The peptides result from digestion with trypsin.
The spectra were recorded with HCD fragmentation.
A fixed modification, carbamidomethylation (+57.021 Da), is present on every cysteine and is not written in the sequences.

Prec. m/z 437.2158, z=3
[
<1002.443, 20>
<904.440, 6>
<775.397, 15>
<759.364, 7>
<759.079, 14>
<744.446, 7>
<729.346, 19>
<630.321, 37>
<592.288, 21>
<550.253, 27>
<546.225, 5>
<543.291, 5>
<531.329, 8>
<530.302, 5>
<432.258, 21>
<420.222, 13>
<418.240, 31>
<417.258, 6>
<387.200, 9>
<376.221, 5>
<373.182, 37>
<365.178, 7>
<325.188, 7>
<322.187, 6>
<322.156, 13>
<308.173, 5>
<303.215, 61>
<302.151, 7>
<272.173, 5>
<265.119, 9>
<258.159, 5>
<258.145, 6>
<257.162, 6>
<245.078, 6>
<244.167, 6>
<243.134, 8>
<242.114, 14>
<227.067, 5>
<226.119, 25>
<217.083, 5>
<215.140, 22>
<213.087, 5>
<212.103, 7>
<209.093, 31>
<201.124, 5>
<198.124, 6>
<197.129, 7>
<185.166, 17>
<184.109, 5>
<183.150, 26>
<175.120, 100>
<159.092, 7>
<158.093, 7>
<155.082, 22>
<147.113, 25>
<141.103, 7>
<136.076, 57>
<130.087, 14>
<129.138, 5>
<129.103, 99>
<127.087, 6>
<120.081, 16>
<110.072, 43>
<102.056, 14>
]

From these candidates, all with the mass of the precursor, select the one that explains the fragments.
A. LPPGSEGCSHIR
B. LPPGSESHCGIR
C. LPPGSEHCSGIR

Candidate C, LPPGSEHCSGIR. Tally of matched b and y ions: 5 for A, 5 for B and 7 for C.

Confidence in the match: confident
Ions assigned:
  102.056 imm E
  110.072 imm H
  158.093 y1-NH3
  175.120 y1
  183.150 a2
  242.114 internal PGS
  258.145 internal SGI
  365.178 y6²⁺
  432.258 y4
  550.253 y10²⁺
  592.288 y5
  729.346 y6
  1002.443 y9